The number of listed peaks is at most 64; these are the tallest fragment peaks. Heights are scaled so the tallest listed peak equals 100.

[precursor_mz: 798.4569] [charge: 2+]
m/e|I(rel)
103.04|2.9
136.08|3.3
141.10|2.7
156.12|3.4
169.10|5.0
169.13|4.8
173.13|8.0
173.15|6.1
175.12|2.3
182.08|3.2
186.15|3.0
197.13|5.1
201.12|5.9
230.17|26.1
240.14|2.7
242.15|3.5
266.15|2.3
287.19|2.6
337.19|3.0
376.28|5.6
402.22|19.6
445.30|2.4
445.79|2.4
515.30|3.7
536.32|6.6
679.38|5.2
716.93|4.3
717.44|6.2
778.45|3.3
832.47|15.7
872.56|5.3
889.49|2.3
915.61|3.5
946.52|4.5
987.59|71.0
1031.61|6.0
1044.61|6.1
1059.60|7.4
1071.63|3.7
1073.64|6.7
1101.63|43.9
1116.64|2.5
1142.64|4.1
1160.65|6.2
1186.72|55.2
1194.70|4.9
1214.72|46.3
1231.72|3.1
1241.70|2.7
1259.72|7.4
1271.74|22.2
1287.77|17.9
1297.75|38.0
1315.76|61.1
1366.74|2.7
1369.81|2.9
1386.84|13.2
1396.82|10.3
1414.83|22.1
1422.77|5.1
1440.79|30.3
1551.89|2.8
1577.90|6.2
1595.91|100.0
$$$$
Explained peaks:
136.08	imm(Y)
173.13	int TV-CO
182.08	y1
201.12	int TV
230.17	tag ion
287.19	b1
402.22	b2
515.30	b3
872.56	b4
987.59	b5
1044.61	b6
1073.64	a7
1101.63	b7
1186.72	a8
1194.70	y9
1214.72	b8
1287.77	a9
1297.75	b9-H2O
1315.76	b9
1386.84	a10
1396.82	b10-H2O
1414.83	b10
1595.91	precursor
Interpretation: [+229.1629]-GDLK[+229.1629]DGGITVY (prob. 99%)
Calculated monoisotopic mass: 1594.8972 Da | Share of listed intensity explained: 72% | Bond coverage: 10 of 10 | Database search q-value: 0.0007 | Observed mass: 1594.899 Da | Residues the ladder does not order: none

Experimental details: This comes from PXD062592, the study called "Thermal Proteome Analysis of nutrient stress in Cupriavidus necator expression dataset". The origin of the sample is Cupriavidus necator H16. The study examines how Cupriavidus necator H16 responds to nitrogen limitation, which induces PHA bioplastic production. Cells were grown 48 h in minimal gluconate medium with full or limited ammonium. They were compared by expression proteomics and by TMT-labelled thermal proteome profiling of intact cells across a heat gradient. The sample: strain: H16; material: cells. The enzyme used for digestion was trypsin. The instrument used was Q Exactive. Peaks come from MaxQuant's processed lists, in which most multiply charged fragments are given as 1+.